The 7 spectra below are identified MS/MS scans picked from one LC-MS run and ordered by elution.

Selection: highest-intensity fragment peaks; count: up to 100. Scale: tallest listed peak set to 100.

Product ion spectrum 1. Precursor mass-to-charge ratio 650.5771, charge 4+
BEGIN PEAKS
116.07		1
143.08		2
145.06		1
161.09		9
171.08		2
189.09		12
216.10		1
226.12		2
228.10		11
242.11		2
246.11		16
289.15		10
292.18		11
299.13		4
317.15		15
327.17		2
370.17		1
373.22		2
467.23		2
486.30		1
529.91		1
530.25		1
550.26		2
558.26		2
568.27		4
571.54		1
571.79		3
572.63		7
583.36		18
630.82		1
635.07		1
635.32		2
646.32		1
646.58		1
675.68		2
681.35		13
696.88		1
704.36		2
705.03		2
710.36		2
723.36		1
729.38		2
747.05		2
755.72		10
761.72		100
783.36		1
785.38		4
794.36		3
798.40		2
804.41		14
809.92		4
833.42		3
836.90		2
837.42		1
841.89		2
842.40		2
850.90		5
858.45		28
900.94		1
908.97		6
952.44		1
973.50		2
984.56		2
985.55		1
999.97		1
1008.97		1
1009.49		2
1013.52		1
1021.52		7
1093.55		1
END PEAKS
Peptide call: TSGAPGSPQTPPERHDSGGSLPLTPR
Reliability: 99%
Modifications: none
Explained intensity: 83%
Measured neutral mass: 2598.279 Da
Fragment assignments: 145.06 -> internal-SG, 161.09 -> a2, 171.08 -> b2-H2O, 189.09 -> b2, 216.10 -> internal-SGA, 226.12 -> internal-PQ, 228.10 -> b3-H2O, 242.11 -> internal-PGS, 246.11 -> b3, 289.15 -> a4, 292.18 -> y5++, 299.13 -> b4-H2O, 317.15 -> b4, 327.17 -> internal-PQT, 370.17 -> internal-GSPQ, 373.22 -> y3, 467.23 -> internal-PGSPQ, 486.30 -> y4, 558.26 -> b7, 568.27 -> internal-PGSPQT, 572.63 -> y16+++, 583.36 -> y5, 646.32 -> precursor-NH3++++, 681.35 -> y19+++, 696.88 -> y13++, 710.36 -> y20+++, 729.38 -> y21+++, 761.72 -> y22+++, 783.36 -> b9, 804.41 -> y24+++, 809.92 -> y15++, 833.42 -> y25+++, 858.45 -> y16++, 908.97 -> y17++, 952.44 -> b20++, 984.56 -> y10, 999.97 -> b21-H2O++, 1008.97 -> b21++, 1021.52 -> y19++, 1093.55 -> y21++

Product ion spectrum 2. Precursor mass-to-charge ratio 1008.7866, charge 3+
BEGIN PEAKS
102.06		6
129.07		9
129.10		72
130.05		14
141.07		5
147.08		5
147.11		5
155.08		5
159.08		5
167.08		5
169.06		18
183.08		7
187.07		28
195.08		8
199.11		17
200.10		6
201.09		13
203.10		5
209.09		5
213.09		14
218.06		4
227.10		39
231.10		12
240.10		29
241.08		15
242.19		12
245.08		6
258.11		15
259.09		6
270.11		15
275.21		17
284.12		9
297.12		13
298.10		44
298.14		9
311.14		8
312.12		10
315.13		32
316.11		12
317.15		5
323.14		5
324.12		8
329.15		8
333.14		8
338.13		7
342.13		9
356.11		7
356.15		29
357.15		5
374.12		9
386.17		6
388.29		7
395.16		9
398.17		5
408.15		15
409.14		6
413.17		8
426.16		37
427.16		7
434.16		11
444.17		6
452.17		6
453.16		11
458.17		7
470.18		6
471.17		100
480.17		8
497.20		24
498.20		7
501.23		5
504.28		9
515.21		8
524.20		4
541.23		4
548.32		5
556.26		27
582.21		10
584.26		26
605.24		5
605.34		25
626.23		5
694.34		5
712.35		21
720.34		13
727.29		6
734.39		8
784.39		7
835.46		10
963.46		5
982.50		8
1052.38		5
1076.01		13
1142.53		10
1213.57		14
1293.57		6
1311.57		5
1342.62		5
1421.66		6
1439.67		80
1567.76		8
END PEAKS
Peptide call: EGEQAETEPEEDLKPEAC[+57.0215]FTEGC[+57.0215]IKK
Reliability: 99%
Modifications: carbamidomethylation on C18 and carbamidomethylation on C23
Explained intensity: 57%
Measured neutral mass: 3023.338 Da
Fragment assignments: 102.06 -> a1, 129.10 -> y1-H2O, 147.11 -> y1, 159.08 -> a2, 169.06 -> b2-H2O, 187.07 -> b2, 275.21 -> y2, 297.12 -> internal-GEQ-H2O, 298.10 -> b3-H2O, 298.14 -> internal-PEA, 311.14 -> internal-EQA-H2O, 315.13 -> internal-GEQ, 316.11 -> b3, 329.15 -> internal-EQA, 356.11 -> internal-EED-H2O, 374.12 -> internal-EED, 386.17 -> internal-GEQA, 388.29 -> y3, 426.16 -> b4-H2O, 444.17 -> b4, 458.17 -> internal-PEAC[+57.0215], 471.17 -> internal-PEED, 497.20 -> b5-H2O, 515.21 -> b5, 548.32 -> y4, 584.26 -> internal-PEEDL, 605.24 -> internal-PEAC[+57.0215]F, 605.34 -> y5, 712.35 -> internal-PEEDLK, 720.34 -> y12++, 727.29 -> b7-H2O, 734.39 -> y6, 784.39 -> y13++, 982.50 -> y8, 1076.01 -> y18++, 1142.53 -> y9, 1213.57 -> y10, 1342.62 -> y11, 1421.66 -> y12-H2O, 1439.67 -> y12, 1567.76 -> y13

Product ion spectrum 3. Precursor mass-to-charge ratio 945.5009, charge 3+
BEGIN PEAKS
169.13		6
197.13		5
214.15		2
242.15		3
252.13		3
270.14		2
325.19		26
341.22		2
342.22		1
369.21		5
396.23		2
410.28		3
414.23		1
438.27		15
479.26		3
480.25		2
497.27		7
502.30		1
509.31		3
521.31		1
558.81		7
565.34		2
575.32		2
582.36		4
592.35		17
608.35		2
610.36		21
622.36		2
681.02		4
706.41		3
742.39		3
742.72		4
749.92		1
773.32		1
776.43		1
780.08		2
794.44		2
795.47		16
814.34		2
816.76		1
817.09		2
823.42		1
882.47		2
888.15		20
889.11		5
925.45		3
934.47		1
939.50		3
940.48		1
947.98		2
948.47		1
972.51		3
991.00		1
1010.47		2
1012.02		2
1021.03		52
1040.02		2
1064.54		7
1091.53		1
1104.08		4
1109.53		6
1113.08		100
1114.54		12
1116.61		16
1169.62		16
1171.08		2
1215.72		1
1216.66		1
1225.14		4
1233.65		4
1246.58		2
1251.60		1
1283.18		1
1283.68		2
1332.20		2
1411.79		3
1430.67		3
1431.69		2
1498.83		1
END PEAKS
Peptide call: ATPVQLPSPPC[+57.0215]TSSPVVPSHPPVQQVK
Reliability: 99%
Modifications: carbamidomethylation on C11
Explained intensity: 81%
Measured neutral mass: 2833.481 Da
Fragment assignments: 169.13 -> internal-PV-CO, 197.13 -> internal-PV, 242.15 -> a3, 252.13 -> b3-H2O, 270.14 -> b3, 325.19 -> internal-PVQ, 341.22 -> a4, 369.21 -> b4, 438.27 -> internal-PVQL, 479.26 -> b5-H2O, 480.25 -> b5-NH3, 497.27 -> b5, 502.30 -> y4, 558.81 -> y10++, 582.36 -> a6, 592.35 -> b6-H2O, 608.35 -> y11++, 610.36 -> b6, 622.36 -> internal-PVQLPS, 706.41 -> y13++, 749.92 -> y14++, 776.43 -> b8-H2O, 794.44 -> b8, 795.47 -> y7, 888.15 -> y25+++, 939.50 -> precursor-H2O+++, 972.51 -> y18++, 1021.03 -> y19++, 1064.54 -> y20++, 1104.08 -> y21-H2O++, 1113.08 -> y21++, 1116.61 -> y10, 1169.62 -> y22++, 1225.14 -> y23-NH3++, 1233.65 -> y23++, 1283.18 -> y24++, 1283.68 -> y24++ iso1, 1411.79 -> y13, 1498.83 -> y14

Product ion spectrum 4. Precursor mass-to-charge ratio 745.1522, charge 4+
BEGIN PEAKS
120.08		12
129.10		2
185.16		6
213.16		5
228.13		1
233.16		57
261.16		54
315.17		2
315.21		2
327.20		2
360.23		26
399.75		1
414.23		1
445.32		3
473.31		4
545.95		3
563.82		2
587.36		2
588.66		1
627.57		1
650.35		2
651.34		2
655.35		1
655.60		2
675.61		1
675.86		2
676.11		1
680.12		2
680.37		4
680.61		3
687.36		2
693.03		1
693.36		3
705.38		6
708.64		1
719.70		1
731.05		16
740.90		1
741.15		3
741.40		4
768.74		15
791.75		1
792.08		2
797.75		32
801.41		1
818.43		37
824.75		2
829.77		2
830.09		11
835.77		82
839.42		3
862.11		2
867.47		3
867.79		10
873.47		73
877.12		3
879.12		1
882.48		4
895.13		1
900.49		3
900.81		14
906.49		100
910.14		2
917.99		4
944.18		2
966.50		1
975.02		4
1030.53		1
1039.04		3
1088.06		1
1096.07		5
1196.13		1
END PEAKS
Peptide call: FIVLNSLNQNAKPEGPEQAELGRLSPR
Reliability: 99%
Modifications: none
Explained intensity: 88%
Measured neutral mass: 2976.580 Da
Fragment assignments: 120.08 -> imm. F, 185.16 -> internal-IV-CO, 213.16 -> internal-IV, 228.13 -> y4-NH3++, 233.16 -> a2, 261.16 -> b2, 315.17 -> internal-LNS, 327.20 -> internal-VLN, 360.23 -> b3, 399.75 -> y7++, 414.23 -> internal-VLNS, 445.32 -> a4, 473.31 -> b4, 545.95 -> y15+++, 563.82 -> y10++, 587.36 -> b5, 588.66 -> y16+++, 650.35 -> y18+++, 655.35 -> y24++++, 655.60 -> y24++++ iso1, 680.12 -> y25++++, 680.37 -> y25++++ iso1, 693.03 -> y19+++, 693.36 -> y19+++ iso1, 705.38 -> y13++, 731.05 -> y20+++, 740.90 -> precursor-NH3++++, 741.15 -> precursor-NH3++++ iso1, 768.74 -> y21+++, 797.75 -> y22+++, 818.43 -> y15++, 835.77 -> y23+++, 873.47 -> y24+++, 882.48 -> y16++, 906.49 -> y25+++, 917.99 -> y17++, 944.18 -> y26+++, 966.50 -> y18-NH3++, 975.02 -> y18++, 1030.53 -> y19-NH3++, 1039.04 -> y19++, 1096.07 -> y20++, 1196.13 -> y22++

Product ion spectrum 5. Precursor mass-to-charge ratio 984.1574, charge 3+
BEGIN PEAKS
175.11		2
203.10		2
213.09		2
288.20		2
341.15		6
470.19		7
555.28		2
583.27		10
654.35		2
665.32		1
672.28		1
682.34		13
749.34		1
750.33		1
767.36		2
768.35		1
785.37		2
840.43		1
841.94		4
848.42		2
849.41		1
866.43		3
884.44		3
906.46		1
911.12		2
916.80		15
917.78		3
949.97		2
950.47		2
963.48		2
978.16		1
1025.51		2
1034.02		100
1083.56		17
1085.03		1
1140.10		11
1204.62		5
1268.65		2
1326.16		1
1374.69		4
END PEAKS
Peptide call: TTPDQELVPASEPVWERPWSVEEIR
Reliability: 90%
Modifications: none
Explained intensity: 93%
Measured neutral mass: 2949.450 Da
Fragment assignments: 175.11 -> a2, 203.10 -> b2, 213.09 -> internal-PD, 288.20 -> y2, 341.15 -> internal-PDQ, 470.19 -> internal-PDQE, 583.27 -> internal-PDQEL, 672.28 -> b6, 682.34 -> internal-PDQELV, 767.36 -> b7-H2O, 768.35 -> b7-NH3, 785.37 -> b7, 841.94 -> y13++, 866.43 -> b8-H2O, 884.44 -> b8, 906.46 -> y14++, 916.80 -> y23+++, 949.97 -> y15++, 950.47 -> y24+++, 963.48 -> b9-H2O, 978.16 -> precursor-H2O+++, 1025.51 -> y17-NH3++, 1034.02 -> y17++, 1083.56 -> y18++, 1140.10 -> y19++, 1204.62 -> y20++, 1268.65 -> y21++, 1326.16 -> y22++, 1374.69 -> y23++

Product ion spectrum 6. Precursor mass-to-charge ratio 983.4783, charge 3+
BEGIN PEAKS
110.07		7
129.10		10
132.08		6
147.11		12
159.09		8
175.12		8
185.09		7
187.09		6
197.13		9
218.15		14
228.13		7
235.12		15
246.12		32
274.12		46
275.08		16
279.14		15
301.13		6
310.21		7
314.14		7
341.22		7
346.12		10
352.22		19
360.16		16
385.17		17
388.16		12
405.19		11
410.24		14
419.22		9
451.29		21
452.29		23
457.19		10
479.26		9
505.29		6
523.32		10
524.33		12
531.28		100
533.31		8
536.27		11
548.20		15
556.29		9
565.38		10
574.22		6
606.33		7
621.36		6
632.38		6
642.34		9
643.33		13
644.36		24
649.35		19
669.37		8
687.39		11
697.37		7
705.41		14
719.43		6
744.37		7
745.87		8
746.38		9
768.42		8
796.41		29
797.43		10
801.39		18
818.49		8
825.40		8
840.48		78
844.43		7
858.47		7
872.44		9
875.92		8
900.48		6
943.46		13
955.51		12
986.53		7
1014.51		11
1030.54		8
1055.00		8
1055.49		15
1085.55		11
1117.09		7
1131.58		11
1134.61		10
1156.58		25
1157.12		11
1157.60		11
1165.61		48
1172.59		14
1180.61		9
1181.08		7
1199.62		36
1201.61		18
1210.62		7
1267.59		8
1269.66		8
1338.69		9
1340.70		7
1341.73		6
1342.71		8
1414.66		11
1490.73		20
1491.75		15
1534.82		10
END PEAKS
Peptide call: SWNC[+57.0215]APGPFHLFPHTPFDPVLPSEAK
Reliability: 99%
Modifications: carbamidomethylation on C4
Explained intensity: 46%
Measured neutral mass: 2947.413 Da
Fragment assignments: 110.07 -> imm. H, 129.10 -> y1-H2O, 147.11 -> y1, 159.09 -> imm. W, 218.15 -> y2, 246.12 -> a2, 274.12 -> b2, 310.21 -> internal-PVL, 314.14 -> internal-PSE, 346.12 -> internal-NC[+57.0215]A, 360.16 -> internal-PFD, 385.17 -> internal-PSEA, 388.16 -> b3, 531.28 -> y5, 536.27 -> internal-PGPFH, 548.20 -> b4, 642.34 -> y12-NH3++, 644.36 -> y6, 649.35 -> internal-PGPFHL, 840.48 -> y8, 955.51 -> y9, 1085.55 -> y10-NH3, 1117.09 -> y20++, 1156.58 -> y21-H2O++, 1165.61 -> y21++, 1199.62 -> y11, 1267.59 -> b11, 1414.66 -> b12, 1534.82 -> y14

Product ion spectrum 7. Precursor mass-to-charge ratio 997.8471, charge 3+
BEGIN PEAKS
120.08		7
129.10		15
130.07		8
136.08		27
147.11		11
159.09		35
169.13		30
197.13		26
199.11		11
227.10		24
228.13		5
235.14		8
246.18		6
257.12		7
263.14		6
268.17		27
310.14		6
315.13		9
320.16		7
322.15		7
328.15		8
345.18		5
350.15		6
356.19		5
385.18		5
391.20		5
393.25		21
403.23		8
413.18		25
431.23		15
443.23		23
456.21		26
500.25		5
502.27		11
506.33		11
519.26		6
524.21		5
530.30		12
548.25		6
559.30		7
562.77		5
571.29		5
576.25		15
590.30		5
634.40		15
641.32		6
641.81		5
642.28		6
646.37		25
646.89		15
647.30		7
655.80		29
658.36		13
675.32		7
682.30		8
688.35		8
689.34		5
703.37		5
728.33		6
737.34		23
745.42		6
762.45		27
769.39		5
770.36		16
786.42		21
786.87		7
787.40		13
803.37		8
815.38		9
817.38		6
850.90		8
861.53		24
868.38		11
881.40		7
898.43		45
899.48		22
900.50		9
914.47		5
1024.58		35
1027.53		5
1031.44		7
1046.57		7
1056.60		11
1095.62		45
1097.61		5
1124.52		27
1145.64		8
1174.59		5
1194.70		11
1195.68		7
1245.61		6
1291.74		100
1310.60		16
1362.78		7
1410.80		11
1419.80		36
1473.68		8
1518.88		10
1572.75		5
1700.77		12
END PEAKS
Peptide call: KQGEPTEQPEWYVGAPVAYVQQIFVK
Reliability: 99%
Modifications: none
Explained intensity: 74%
Measured neutral mass: 2990.519 Da
Fragment assignments: 120.08 -> b2-H2O++, 129.10 -> y1-H2O, 136.08 -> imm. Y, 147.11 -> y1, 159.09 -> imm. W, 197.13 -> y3++, 199.11 -> internal-PT, 227.10 -> internal-EP, 228.13 -> internal-VQ, 235.14 -> internal-YV-CO, 246.18 -> y2, 257.12 -> internal-QQ, 263.14 -> internal-YV, 268.17 -> internal-APV, 310.14 -> internal-EPT-H2O, 315.13 -> internal-QGE, 320.16 -> internal-YVG, 328.15 -> internal-EPT, 350.15 -> internal-WY, 356.19 -> internal-VQQ, 391.20 -> internal-YVQ, 393.25 -> y3, 413.18 -> internal-PEW, 431.23 -> internal-PVAY, 443.23 -> b4, 456.21 -> internal-PTEQ, 506.33 -> y4, 519.26 -> internal-YVQQ, 530.30 -> internal-PVAYV, 562.77 -> b10++, 576.25 -> internal-PEWY, 634.40 -> y5, 641.32 -> b6, 646.37 -> y11++, 655.80 -> b11++, 658.36 -> internal-PVAYVQ, 675.32 -> internal-PEWYV, 728.33 -> b12-H2O++, 737.34 -> b12++, 745.42 -> y6-NH3, 762.45 -> y6, 770.36 -> b7, 786.87 -> b13++, 815.38 -> b14++, 850.90 -> b15++, 861.53 -> y7, 881.40 -> b8-NH3, 898.43 -> b8, 1024.58 -> y8, 1095.62 -> y9, 1124.52 -> b10, 1194.70 -> y10, 1291.74 -> y11, 1310.60 -> b11, 1362.78 -> y12, 1419.80 -> y13, 1473.68 -> b12, 1518.88 -> y14, 1572.75 -> b13

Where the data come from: MS/MS fragmentation: HCD. Origin: chemical peptide synthesis.